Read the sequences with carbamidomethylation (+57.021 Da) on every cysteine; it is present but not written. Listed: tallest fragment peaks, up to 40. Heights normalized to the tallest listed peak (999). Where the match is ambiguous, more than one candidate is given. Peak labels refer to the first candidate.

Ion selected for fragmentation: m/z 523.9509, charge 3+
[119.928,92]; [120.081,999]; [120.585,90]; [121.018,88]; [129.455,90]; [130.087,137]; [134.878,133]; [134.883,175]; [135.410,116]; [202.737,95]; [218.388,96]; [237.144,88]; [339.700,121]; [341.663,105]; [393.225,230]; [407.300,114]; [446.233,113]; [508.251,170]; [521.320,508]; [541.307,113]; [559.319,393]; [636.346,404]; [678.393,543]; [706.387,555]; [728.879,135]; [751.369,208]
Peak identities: 120.081 = immonium F, 130.087 = y1-NH3, 446.233 = int(TRTS), 521.320 = y4, 541.307 = b5-H2O, 559.319 = b5, 636.346 = y5, 678.393 = a6, 706.387 = b6, 728.879 = y12++, 751.369 = y6
Best match: ITRTSFLDDAFRK
Match probability: 0.99
Close rivals: none
Calculated monoisotopic mass: 1568.8311 Da; Precursor error: -0.1 ppm; Intensity explained: 69%; Bond coverage: 6 of 12; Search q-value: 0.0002; Protein's organism: Mus musculus; Observed mass: 1568.831 Da; Residues whose order the peaks leave open: T2-S5, A10-K13

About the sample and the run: Derived from Mus musculus. Sample conditions: treatment: germ-free. The digestion used trypsin. Fragmented by HCD.